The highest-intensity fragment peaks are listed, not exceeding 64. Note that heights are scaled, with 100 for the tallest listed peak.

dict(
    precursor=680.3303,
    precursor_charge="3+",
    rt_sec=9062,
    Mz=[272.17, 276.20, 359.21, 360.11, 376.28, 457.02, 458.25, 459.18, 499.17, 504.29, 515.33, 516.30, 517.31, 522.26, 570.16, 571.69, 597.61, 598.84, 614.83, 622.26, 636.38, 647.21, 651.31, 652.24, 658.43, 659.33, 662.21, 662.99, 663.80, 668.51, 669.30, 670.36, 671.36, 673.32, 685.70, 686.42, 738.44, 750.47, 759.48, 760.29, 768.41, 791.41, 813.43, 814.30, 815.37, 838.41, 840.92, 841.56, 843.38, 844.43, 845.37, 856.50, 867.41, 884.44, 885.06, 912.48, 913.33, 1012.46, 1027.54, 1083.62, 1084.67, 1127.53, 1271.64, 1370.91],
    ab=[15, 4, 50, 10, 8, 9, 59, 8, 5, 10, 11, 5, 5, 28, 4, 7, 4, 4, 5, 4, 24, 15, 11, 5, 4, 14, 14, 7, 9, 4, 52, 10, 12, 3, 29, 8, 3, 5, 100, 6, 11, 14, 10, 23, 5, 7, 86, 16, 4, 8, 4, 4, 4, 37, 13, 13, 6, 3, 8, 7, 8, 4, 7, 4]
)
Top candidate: (tmt)-K(succ)PEEVDDEVFYSPR
P(correct): 0.90
PTMs: a TMT 6/10/11-plex tag on the N-terminus and succinylation on K1 | Cleavages seen: 10 of 13 | Source protein: Ornithine transcarbamylase, mitochondrial (Otc, P00481) | Residues: 307-320 | Measured neutral mass: 2037.969 Da | Stretches of unproven order: P2-E4, P13-R14
Assignments: 272.17 is y2; 359.21 is y3; 522.26 is y4; 669.30 is y5; 768.41 is y6; 1012.46 is y8; 1127.53 is y9; 791.41 is y13++; 458.25 is b1; 813.43 is b4; 912.48 is b5; 457.02 is b5++; 1027.54 is b6; 571.69 is b7++; 1271.64 is b8; 636.38 is b8++; 685.70 is b9++; 759.48 is b10++; 840.92 is b11++; 884.44 is b12++; 504.29 is y4-H2O; 651.31 is y5-H2O; 360.11 is y3 13C; 459.18 is b1 13C; 652.24 is y5-H2O 13C; 670.36 is y5 13C; 913.33 is b5 13C

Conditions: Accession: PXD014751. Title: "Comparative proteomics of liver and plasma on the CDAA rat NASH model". Organism(s): Rattus norvegicus. Sample conditions: strain: Han Wistar (RjHan:WI); time: 12 weeks on diet; diet: CDAA and CSAA animals mixed in one TMT plex. Proteins were digested with trypsin. The peptide ions were fragmented by CID; the mass spectrometer was Orbitrap Fusion Lumos. Fragment m/z values are accurate only to about 0.5.